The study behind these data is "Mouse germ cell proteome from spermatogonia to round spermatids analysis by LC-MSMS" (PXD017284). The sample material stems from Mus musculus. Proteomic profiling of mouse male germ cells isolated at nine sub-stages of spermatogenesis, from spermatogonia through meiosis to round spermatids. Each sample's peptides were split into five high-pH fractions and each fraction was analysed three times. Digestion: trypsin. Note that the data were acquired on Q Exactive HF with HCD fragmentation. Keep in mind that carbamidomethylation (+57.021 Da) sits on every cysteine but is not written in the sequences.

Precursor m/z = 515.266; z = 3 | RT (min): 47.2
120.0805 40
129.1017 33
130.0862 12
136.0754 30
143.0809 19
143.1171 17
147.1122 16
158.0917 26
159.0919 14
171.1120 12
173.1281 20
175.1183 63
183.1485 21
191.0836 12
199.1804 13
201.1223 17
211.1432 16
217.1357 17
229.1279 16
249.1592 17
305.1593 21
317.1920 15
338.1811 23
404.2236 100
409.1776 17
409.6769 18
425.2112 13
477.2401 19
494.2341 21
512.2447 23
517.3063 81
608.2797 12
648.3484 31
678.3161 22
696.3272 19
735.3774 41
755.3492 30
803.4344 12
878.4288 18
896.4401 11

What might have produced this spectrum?
SLHSSPSLSMISAAR
How sure: 99%

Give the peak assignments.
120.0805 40 n/a
129.1017 33 n/a
130.0862 12 n/a
136.0754 30 n/a
143.0809 19 internal AA
143.1171 17 n/a
147.1122 16 n/a
158.0917 26 y1-NH3
159.0919 14 n/a
171.1120 12 n/a
173.1281 20 a2
175.1183 63 y1
183.1485 21 n/a
191.0836 12 n/a
199.1804 13 n/a
201.1223 17 b2
211.1432 16 n/a
217.1357 17 n/a
229.1279 16 y2-NH3
249.1592 17 n/a
305.1593 21 n/a
317.1920 15 y3
338.1811 23 b3
404.2236 100 y4
409.1776 17 n/a
409.6769 18 n/a
425.2112 13 b4
477.2401 19 n/a
494.2341 21 b5-H2O
512.2447 23 b5
517.3063 81 y5
608.2797 12 n/a
648.3484 31 y6
678.3161 22 b7-H2O
696.3272 19 b7
735.3774 41 y7
755.3492 30 n/a
803.4344 12 n/a
878.4288 18 b9-H2O
896.4401 11 b9

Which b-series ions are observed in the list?
b2, b3, b4, b5, b7 and b9.

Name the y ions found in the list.
y1, y3, y4, y5, y6 and y7.